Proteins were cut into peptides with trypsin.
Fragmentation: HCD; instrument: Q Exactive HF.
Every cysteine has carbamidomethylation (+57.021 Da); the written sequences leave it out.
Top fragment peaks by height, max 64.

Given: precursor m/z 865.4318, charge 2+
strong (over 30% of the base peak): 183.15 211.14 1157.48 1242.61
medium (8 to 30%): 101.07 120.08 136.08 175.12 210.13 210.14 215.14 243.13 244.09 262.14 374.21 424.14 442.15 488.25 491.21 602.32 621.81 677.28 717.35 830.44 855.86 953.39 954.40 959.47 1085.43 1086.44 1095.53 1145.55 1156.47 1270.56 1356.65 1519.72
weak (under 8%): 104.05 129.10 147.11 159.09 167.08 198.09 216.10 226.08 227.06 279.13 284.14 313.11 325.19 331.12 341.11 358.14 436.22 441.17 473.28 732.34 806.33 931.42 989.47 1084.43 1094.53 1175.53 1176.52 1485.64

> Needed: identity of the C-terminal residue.
Arginine (R).

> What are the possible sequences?
PLYNPWELDEVAQR (99%)

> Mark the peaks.
| m/z | ion |
|---|---|
| 101.07 | immonium Q |
| 136.08 | immonium Y |
| 159.09 | immonium W |
| 175.12 | y1 |
| 183.15 | a2 |
| 211.14 | b2 |
| 215.14 | internal EL-28 |
| 243.13 | internal EL |
| 284.14 | internal PW |
| 374.21 | b3 |
| 473.28 | y4 |
| 488.25 | b4 |
| 602.32 | y5 |
| 621.81 | y10(2+) |
| 717.35 | y6 |
| 830.44 | y7 |
| 959.47 | y8 |
| 1145.55 | y9 |
| 1242.61 | y10 |
| 1356.65 | b11 |
| 1519.72 | y12 |

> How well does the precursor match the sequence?
Error +1.1 ppm vs. calculated m/z 865.4308.

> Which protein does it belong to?
Cytochrome b-c1 complex subunit 2, mitochondrial-like (LOC116297235, A0A6P8I9F6, Actinia tenebrosa), residues 158 to 171 (shared; other genes: 1).

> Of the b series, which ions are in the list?
b2, b3, b4 and b11.